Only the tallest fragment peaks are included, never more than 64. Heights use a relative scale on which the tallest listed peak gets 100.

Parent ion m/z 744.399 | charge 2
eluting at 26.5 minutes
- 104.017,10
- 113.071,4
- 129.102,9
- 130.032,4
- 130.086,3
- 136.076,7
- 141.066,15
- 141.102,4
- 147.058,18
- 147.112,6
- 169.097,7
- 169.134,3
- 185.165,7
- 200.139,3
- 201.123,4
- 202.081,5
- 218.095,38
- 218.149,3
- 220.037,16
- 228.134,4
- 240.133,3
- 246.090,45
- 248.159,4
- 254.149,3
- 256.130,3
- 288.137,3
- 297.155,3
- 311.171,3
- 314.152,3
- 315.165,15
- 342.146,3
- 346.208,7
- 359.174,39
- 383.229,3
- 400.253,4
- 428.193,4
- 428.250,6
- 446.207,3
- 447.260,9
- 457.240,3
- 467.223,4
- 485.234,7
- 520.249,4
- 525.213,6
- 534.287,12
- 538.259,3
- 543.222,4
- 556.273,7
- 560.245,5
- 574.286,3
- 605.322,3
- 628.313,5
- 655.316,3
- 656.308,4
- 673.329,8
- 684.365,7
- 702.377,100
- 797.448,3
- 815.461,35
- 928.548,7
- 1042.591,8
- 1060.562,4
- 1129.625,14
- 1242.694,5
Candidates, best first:
- C[+71.0371]ALSNIIPASTGAAK, likely
Interpreted peaks:
y1-H2O	129.102
y1-NH3	130.086
int PA-CO	141.102
a1	147.058
y1	147.112
int PA	169.097
y2-H2O	200.139
y2-NH3	201.123
int SN	202.081
a2	218.095
y2	218.149
int NI	228.134
b2	246.090
int PAS	256.130
int LSN-H2O	297.155
int LSN	315.165
y4	346.208
b3	359.174
b4-H2O	428.193
int LSNI	428.250
b4	446.207
y5	447.260
int PASTGA	485.234
y6	534.287
b5-NH3	543.222
b5	560.245
y7	605.322
b6-H2O	655.316
b6-NH3	656.308
b6	673.329
y8-H2O	684.365
y8	702.377
y9-H2O	797.448
y9	815.461
y10	928.548
y11	1042.591
y12	1129.625
y13	1242.694

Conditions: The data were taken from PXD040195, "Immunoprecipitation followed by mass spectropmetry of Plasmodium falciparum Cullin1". In terms of species, the sample is from Plasmodium falciparum 3D7. Sample details: material: parasite lysate (asexual erythrocytic stages); genotype: GFP-expressing control; treatment: GFP-Trap immunoprecipitation; time: asynchronous culture; medium: RPMI 1640-albumax with human erythrocytes; extract: GFP-Trap eluate, in-gel tryptic digest. Digestion enzyme: trypsin. Spectra from Q Exactive HF, fragmentation method HCD.